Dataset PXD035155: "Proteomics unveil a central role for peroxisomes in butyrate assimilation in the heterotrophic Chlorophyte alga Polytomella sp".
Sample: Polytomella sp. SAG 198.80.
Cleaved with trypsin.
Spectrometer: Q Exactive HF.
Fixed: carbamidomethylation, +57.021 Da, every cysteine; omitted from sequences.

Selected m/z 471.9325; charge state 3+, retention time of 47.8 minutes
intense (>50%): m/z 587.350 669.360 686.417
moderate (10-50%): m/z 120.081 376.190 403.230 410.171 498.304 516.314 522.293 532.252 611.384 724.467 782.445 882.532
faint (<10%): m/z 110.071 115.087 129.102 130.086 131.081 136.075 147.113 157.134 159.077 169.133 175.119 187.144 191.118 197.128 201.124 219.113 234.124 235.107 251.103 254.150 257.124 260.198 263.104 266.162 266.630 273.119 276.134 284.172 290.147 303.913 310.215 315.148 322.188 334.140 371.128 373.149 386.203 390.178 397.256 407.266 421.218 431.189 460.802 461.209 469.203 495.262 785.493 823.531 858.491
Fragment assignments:
175.119 → y1
290.147 → y2
403.230 → y3
516.314 → y4
587.350 → y5
686.417 → y6
785.493 → y7
882.532 → y8
257.124 → b3
532.252 → b5
273.119 → y2-NH3
386.203 → y3-NH3
498.304 → y4-H2O
115.087 → a2
169.133 → internal-PV-CO
197.128 → internal-PV
276.134 → internal-FQ
390.178 → internal-NFQ
120.081 → imm(F)
Proposed peptides:
- AANFQPVVALLDR (prob. 99%)
PTMs: none | Share of listed intensity explained: 51% | Backbone bonds with an ion: 9 of 12 | Neutral mass: 1412.776 Da